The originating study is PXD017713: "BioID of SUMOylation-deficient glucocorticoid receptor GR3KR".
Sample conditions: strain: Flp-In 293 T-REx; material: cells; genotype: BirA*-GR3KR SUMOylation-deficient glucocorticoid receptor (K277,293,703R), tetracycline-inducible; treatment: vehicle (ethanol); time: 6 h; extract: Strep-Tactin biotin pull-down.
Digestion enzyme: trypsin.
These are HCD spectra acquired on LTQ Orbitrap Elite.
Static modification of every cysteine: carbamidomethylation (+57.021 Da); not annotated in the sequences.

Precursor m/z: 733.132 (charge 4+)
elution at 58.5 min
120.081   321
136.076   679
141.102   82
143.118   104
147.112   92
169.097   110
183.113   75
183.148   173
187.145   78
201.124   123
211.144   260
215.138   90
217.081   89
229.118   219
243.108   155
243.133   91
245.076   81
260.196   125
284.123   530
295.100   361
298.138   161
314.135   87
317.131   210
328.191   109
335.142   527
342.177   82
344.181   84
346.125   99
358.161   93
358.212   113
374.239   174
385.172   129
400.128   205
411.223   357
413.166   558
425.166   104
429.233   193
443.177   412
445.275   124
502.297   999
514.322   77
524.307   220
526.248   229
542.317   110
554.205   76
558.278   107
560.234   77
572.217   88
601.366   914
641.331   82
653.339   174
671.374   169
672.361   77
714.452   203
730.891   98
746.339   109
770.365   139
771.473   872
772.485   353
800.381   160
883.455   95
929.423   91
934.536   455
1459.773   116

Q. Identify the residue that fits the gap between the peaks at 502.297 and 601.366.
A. The interval measures 99.069 and matches valine (V), residue mass 99.068.

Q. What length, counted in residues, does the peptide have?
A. A total of 27 residues.

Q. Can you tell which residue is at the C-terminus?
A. Lysine, written K.

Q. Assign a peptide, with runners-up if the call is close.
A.
* LDVTIEPSEEPLFPADELYGIVGANLK (99%)

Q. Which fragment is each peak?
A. imm(F) 120.081, imm(Y) 136.076, internal PA-CO 141.102, y1 147.112, internal PA 169.097, internal PL-CO 183.148, internal TI-CO 187.145, a2 201.124, internal PL 211.144, internal TI 215.138, internal SE 217.081, b2 229.118, internal GAN 243.108, internal IE 243.133, internal DE 245.076, y2 260.196, internal PAD 284.123, internal EPS 314.135, b3 328.191, internal VGAN 342.177, internal TIE 344.181, internal SEE 346.125, internal DEL 358.161, internal PLF 358.212, y3 374.239, b4-H2O 411.223, internal PADE 413.166, b4 429.233, internal EPSE 443.177, y4 445.275, y5 502.297, a5 514.322, y10²⁺ 524.307, internal PADEL 526.248, b5 542.317, y6 601.366, internal PLFPAD 641.331, y7 714.452, y8 771.473, y9 934.536, y14 1459.773

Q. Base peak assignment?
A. The peak at m/z 502.297 is y5: the last 5 residues (GANLK), charge 1+.

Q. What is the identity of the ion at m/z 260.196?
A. At m/z 260.196 the ion is y2, which denotes the last 2 residues (LK), charge 1+.

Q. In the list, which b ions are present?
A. b2, b3, b4 and b5.

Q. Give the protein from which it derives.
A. Methylcrotonoyl-CoA carboxylase beta chain, mitochondrial (MCCC2, Q9HCC0), residues 300 to 326.